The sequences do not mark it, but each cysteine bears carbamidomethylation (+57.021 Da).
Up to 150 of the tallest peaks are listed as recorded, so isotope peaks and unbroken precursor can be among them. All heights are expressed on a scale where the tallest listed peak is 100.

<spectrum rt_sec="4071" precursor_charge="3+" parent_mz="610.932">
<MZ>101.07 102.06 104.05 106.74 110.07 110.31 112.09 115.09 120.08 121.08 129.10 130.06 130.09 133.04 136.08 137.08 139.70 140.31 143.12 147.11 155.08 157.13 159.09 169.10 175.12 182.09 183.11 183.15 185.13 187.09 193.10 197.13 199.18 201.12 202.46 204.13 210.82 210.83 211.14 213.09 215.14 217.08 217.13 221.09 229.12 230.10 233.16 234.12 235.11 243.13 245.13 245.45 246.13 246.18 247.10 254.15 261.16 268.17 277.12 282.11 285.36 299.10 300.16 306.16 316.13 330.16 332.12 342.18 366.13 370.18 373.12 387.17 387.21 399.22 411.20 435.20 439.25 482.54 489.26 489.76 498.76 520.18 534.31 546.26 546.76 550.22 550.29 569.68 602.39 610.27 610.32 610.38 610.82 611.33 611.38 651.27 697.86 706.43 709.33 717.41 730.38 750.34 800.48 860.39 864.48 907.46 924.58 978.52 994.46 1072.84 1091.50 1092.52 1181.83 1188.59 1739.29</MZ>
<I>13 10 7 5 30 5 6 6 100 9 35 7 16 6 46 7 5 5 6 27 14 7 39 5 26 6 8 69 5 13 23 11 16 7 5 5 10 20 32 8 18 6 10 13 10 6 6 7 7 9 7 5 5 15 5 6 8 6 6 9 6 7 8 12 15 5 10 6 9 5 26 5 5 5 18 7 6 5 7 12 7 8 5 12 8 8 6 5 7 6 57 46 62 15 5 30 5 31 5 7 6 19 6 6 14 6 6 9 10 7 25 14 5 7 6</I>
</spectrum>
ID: GYFPCDPPFVTDEMR (confidence 99%)
Modified residues: only the fixed ones
Formula: C82H115N19O25S2
Calculated monoisotopic mass: 1829.7753 Da
Intensity explained: 27%
Labelled peaks:
| m/z | ion |
|---|---|
| 175.12 | y1 |
| 306.16 | y2 |
| 435.20 | y3 |
| 550.22 | y4 |
| 651.27 | y5 |
| 750.34 | y6 |
| 994.46 | y8 |
| 546.26 | y9 2+ |
| 221.09 | b2 |
| 193.10 | a2 |
| 342.18 | internal PPF |
| 373.12 | internal PCD |
| 520.18 | internal FPCD |
| 102.06 | imm. E |
| 104.05 | imm. M |
| 112.09 | imm. R-NH3 |
| 120.08 | imm. F |
| 133.04 | imm. C(cam) |
| 136.08 | imm. Y |
| 121.08 | imm. F isotope |
| 137.08 | imm. Y isotope |
| 546.76 | y9 2+ isotope |

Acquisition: The sample was prepared from Actinia fragacea. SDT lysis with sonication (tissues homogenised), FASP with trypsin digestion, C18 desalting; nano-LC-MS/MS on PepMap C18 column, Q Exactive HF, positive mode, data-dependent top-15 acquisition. Sample details: material: nematocysts; extract: SDT buffer protein extract, trypsin digest. Cleavage enzyme: trypsin. Instrument: Q Exactive HF.